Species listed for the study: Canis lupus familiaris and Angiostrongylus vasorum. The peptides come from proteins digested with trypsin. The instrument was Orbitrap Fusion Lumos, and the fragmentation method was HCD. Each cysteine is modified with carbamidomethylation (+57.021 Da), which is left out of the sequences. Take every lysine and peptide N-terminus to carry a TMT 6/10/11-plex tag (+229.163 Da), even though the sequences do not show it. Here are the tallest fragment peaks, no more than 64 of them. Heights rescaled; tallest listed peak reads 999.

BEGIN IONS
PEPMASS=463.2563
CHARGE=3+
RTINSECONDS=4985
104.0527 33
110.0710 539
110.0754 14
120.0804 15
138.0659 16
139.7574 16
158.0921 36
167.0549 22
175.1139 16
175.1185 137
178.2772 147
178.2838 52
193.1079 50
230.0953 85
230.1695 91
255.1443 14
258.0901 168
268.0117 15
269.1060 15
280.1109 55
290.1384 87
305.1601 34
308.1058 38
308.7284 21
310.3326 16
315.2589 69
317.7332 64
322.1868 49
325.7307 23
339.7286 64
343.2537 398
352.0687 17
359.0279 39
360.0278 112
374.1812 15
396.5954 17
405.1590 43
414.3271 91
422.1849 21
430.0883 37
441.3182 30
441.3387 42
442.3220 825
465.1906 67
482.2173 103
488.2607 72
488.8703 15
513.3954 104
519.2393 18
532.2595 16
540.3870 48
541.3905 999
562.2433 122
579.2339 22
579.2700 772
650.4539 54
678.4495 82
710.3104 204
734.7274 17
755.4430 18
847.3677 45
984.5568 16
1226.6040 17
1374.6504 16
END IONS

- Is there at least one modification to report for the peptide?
  No, nothing to report.

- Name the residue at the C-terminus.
  Arginine, written R.

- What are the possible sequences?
  LVVHMPCFR
Certainty: 0.99

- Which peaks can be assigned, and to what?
  104.0527  immonium M
110.0710  immonium H
120.0804  immonium F
158.0921  y1-NH3+
175.1185  y1+
230.0953  int PC-CO
230.1695  intact tag
258.0901  int PC
269.1060  int HM
280.1109  int CF-CO
290.1384  y4++
305.1601  y2-NH3+
308.1058  int CF
315.2589  a1+
322.1868  y2+
339.7286  b4++
343.2537  b1+
405.1590  int PCF
414.3271  a2+
442.3220  b2+
465.1906  y3-NH3+
482.2173  y3+
513.3954  a3+
541.3905  b3+
562.2433  y4-NH3+
579.2700  y4+
650.4539  a4+
678.4495  b4+
710.3104  y5+
847.3677  y6+